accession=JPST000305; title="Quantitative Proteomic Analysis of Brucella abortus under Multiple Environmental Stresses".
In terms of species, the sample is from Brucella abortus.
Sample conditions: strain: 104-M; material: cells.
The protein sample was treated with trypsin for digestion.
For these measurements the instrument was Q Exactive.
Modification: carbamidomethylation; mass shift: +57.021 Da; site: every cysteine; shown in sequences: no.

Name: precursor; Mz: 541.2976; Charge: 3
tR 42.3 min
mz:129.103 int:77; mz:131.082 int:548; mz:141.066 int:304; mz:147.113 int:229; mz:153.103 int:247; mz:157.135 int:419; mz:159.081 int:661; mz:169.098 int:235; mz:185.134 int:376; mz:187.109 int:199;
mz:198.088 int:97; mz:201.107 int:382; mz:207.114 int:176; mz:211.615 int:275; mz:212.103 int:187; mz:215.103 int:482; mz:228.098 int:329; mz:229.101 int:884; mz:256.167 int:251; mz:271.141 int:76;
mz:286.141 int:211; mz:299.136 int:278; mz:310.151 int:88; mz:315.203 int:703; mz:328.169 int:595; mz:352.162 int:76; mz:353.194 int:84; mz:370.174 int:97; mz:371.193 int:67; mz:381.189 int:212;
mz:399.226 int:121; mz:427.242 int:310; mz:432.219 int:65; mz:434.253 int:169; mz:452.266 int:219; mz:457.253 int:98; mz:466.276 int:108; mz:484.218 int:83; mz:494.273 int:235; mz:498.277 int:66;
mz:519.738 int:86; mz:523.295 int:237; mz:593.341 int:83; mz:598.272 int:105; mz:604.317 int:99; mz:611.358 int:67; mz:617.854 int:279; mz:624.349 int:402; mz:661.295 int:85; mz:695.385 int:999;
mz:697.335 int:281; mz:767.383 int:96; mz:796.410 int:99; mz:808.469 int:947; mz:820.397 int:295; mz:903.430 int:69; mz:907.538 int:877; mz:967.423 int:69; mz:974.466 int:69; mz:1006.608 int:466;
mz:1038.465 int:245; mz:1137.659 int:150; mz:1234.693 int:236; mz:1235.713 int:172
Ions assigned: 147.113 = y1; 315.203 = y3; 452.266 = y4; 523.295 = y5; 624.349 = y6; 695.385 = y7; 808.469 = y8; 907.538 = y9; 1006.608 = y10; 1137.659 = y11; 1234.693 = y12; 617.854 = y12++; 129.103 = y1-H2O; 434.253 = y4-H2O; 141.066 = b2-H2O; 198.088 = b3-H2O; 299.136 = b4-H2O; 370.174 = b5-H2O; 598.272 = b7-H2O; 697.335 = b8-H2O; 796.410 = b9-H2O; 131.082 = a2; 169.098 = internal AP; 201.107 = internal PM-CO; 229.101 = internal PM; 310.151 = internal TAH; 328.169 = internal PMV; 381.189 = internal ATAH; 427.242 = internal PMVV; 611.358 = internal PMVVLA
Peptide candidates:
- ASGTAPMVVLATAHPAK, probability 99%
Monoisotopic mass: 1620.8658 Da
Precursor error: +3.2 ppm
Matched intensity: 63%
Bonds covered: 11 of 16
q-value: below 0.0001
Organism: Brucella abortus
Order not fixed by the main ion series: A1-A5, P15-A16